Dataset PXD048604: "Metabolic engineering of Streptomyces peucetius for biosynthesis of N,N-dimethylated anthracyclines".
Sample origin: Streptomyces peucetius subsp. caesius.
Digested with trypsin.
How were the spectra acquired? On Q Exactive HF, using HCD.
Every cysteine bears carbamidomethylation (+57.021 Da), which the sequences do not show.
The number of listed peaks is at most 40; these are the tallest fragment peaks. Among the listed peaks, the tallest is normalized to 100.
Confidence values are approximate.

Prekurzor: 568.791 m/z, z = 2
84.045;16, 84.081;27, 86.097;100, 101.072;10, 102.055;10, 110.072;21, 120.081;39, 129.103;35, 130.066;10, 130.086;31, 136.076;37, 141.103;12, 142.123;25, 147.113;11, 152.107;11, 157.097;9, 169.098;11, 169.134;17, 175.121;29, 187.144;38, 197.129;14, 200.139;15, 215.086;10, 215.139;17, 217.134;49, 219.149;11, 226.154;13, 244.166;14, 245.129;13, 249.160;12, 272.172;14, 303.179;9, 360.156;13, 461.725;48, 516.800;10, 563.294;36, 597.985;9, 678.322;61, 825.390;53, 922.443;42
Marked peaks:
* 175.121 = y1
* 272.172 = y2
* 563.294 = y4
* 678.322 = y5
* 825.390 = y6
* 922.443 = y7
* 461.725 = y7++
* 215.139 = b2
* 197.129 = b2-H2O
* 187.144 = a2
* 217.134 = PF-CO internal
* 245.129 = PF internal
* 360.156 = PFD internal
* 84.045 = imm. Q-NH3
* 86.097 = imm. L/I
* 101.072 = imm. Q
* 120.081 = imm. F
* 136.076 = imm. Y
Proposed peptide: LTPFDQYPR (prob. 99%)
Share of listed intensity explained: 65%
Bonds covered: 6 of 8
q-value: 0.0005
Species: Streptomyces peucetius
Observed mass: 1135.567 Da